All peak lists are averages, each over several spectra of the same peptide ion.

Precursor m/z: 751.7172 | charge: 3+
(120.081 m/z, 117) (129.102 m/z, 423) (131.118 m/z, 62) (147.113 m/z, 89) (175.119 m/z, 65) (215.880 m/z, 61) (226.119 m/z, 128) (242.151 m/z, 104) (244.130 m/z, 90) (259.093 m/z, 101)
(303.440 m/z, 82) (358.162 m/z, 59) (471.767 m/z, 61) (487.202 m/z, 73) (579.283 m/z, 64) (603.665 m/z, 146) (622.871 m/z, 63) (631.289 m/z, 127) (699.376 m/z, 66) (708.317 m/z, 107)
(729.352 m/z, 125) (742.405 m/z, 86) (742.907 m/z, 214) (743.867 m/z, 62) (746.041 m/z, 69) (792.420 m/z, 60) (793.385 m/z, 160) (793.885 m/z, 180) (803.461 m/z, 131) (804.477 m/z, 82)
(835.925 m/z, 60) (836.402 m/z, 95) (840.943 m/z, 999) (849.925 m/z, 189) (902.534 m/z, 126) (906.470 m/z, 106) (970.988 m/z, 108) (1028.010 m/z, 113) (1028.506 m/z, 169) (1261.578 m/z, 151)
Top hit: Q[Gln->pyro-Glu]AFN[Deamidated]KPGELNIDRVNAQQAR
Reliability: high, 90%
Mods: cyclisation to pyroglutamate on Q1 and deamidation on N4
Explained intensity: 8%
From protein: DNA topoisomerase 1 (topA, P06612)
Protein positions: 149-168
Taxon: Escherichia coli
Order not shown by the fragments: Q1-P6, G7-E8, L9-D12, R13-A19
Peak labels: 175.12 y1+ +R; 471.77 y8++; 699.38 y12++; 792.42 y14++ +GE; 746.04 precursor-NH3+++; 120.08 imm F

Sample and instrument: Organism of origin: Escherichia coli. Fragmentation used: HCD.